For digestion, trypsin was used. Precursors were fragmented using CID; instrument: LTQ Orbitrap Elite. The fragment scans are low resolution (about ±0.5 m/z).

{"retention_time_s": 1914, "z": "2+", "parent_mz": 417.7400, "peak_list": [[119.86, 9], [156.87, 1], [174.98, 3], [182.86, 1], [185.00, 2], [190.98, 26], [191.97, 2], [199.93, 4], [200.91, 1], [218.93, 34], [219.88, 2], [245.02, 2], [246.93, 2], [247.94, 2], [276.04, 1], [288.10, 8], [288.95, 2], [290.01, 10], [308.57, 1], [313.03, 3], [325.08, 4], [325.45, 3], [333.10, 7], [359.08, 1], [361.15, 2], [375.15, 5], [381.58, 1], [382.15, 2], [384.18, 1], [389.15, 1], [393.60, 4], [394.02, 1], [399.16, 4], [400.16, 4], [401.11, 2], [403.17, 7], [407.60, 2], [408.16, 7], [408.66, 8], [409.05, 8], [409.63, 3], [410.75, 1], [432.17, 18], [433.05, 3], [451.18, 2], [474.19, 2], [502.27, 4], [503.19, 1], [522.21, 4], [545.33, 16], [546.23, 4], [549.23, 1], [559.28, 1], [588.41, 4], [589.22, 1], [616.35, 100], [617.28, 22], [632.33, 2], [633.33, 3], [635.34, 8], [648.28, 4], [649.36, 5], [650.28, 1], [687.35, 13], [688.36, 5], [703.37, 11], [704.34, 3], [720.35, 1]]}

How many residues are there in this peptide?
8 amino acid residues.

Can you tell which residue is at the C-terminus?
K = lysine.

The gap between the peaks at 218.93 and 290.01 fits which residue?
Between the peaks lies a gap of 71.08, matching alanine (A), for which the residue mass is 71.04.

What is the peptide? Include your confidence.
FAAIVGEK - very high, 99%

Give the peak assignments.
mz,ion
616.35,y6
218.93,b2
190.98,a2
617.28,y6 13C
432.17,y4
545.33,y5
687.35,y7
290.01,b3
408.66,p-H2O++
403.17,b4
333.10,y3
688.36,b7
375.15,a4
502.27,b5
546.23,y5 13C
433.05,y4 13C
503.19,b5 13C

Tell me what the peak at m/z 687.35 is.
m/z 687.35 is y7: the last 7 residues (AAIVGEK), charge 1+.

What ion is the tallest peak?
The signal at m/z 616.35 is annotated y6: the last 6 residues (AIVGEK), charge 1+.